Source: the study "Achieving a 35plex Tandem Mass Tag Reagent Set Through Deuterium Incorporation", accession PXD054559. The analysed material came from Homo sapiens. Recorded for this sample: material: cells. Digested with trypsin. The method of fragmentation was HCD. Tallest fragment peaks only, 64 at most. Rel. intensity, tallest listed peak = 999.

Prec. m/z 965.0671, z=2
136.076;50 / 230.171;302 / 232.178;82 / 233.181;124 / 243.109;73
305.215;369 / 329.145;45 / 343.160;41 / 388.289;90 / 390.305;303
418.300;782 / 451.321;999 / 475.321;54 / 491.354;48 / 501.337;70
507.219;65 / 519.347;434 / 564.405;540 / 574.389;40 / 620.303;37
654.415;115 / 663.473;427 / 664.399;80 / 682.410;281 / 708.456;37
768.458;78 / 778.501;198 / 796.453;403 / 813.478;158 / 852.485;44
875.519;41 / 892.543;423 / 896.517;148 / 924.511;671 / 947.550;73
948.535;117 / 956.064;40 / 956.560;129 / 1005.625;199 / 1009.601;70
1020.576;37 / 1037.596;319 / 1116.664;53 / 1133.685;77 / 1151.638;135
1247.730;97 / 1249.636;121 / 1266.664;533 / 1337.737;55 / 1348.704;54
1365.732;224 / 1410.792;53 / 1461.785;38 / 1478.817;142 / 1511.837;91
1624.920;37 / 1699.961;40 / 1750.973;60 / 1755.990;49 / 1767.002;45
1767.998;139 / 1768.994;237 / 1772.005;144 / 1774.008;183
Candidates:
1. (tmtpro)-LTYNQINDVIK(tmtpro): 99%
Calculated monoisotopic mass: 1928.1228 Da | Precursor error: -1.6 ppm | Intensity explained: 81% | Protein's organism: Homo sapiens | Precursor neutral mass: 1928.120 Da | Order not fixed by the main ion series: none
Peak assignments:
y1+: 451.321
y2+: 564.405
y3+: 663.473
y4+: 778.501
y5+: 892.543
y6+: 1005.625
y7+: 1133.685
y8+: 1247.730
y9+: 1410.792
y10+: 1511.837
b1+: 418.300
b2+: 519.347
b3+: 682.410
b4+: 796.453
b5+: 924.511
b6+: 1037.596
b7+: 1151.638
b8+: 1266.664
b9+: 1365.732
b10+: 1478.817
y5-NH3+: 875.519
y7-NH3+: 1116.664
b2-H2O+: 501.337
b3-H2O+: 664.399
b6-NH3+: 1020.576
b8-NH3+: 1249.636
b9-NH3+: 1348.704
b10-NH3+: 1461.785
a1+: 390.305
a2+: 491.354
a3+: 654.415
a4+: 768.458
a5+: 896.517
a6+: 1009.601
a9+: 1337.737
p-H2O++: 956.064
p-NH3++: 956.560
int NQ: 243.109
int NDV: 329.145
int IND: 343.160
int TYNQ: 507.219
Imm-Y: 136.076
cleaved tag: 305.215